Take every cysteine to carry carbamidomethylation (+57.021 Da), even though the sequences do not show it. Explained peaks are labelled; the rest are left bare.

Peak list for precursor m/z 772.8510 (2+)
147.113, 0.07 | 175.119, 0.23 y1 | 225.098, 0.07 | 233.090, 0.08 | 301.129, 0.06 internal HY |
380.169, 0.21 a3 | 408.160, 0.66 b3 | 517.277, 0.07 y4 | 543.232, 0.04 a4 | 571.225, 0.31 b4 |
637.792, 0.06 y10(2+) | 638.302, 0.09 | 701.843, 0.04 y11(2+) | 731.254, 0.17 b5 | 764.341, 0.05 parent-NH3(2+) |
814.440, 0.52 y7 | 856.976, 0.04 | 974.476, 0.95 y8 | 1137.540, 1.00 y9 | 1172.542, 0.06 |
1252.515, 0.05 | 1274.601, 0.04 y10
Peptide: [+27.9949]-NQHYCPTVNVER - probable, 85%; alternatively something else - outside chance, 15%
Modifications: formylation on the N-terminus
Chemical formula: C64H97N21O22S
Monoisotopic mass: 1543.6838 Da
Error: +2.4 ppm
Cleavages seen: 7 of 11
Protein's organism: Caenorhabditis elegans
Residues the ladder does not order: P6-V8, N9-E11

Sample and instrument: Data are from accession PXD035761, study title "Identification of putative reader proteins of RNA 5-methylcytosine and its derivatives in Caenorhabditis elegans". Sample organism: Caenorhabditis elegans. Conditions of this sample: material: whole worm lysate, RNA bait pulldown; time: gravid adult; medium: NGM plates with E. coli HB101. Proteolysis was carried out with trypsin. Analysis was carried out on Q Exactive. Fragment m/z values are singly charged equivalents where a charge could be assigned, and as recorded otherwise.